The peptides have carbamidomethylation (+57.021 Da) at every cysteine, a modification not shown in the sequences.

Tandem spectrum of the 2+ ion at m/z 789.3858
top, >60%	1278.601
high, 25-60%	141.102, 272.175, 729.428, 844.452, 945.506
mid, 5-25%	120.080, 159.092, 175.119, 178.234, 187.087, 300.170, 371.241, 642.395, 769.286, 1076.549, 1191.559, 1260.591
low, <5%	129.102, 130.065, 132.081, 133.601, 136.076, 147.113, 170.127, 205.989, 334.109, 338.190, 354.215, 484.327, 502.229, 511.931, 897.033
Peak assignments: 175.119 y1 +R; 371.241 y3 +PV; 484.327 y4 +I; 642.395 y6 +GT; 729.428 y7 +S; 844.452 y8 +N[Deamidated]; 945.506 y9 +T; 1076.549 y10 +M; 1191.559 y11 +D; 1278.601 y12 +S; 300.170 b2 +LW; 502.229 b4 +SD; 354.215 y3-NH3; 1260.591 y12-H2O; 272.175 a2; 334.109 int SDM; 159.092 imm. W
Putative peptide: LWSDMTN[Deamidated]SGTIPVR
Posterior probability: 99%
Could also be: none
Chemical formula: C68H108N18O23S; Precursor error: +1.0 ppm; Matched intensity: 80%; Cleavages seen: 10 of 13; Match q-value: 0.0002; Species: Trichoplusia ni; Neutral mass: 1576.757 Da; Stretches of unproven order: L1-W2, G9-T10, P12-V13

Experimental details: The study covers Spodoptera frugiperda and Trichoplusia ni. Peptides were generated by digestion with trypsin. The peak lists were processed by MaxQuant, which moves fragments of known charge to their 1+ m/z.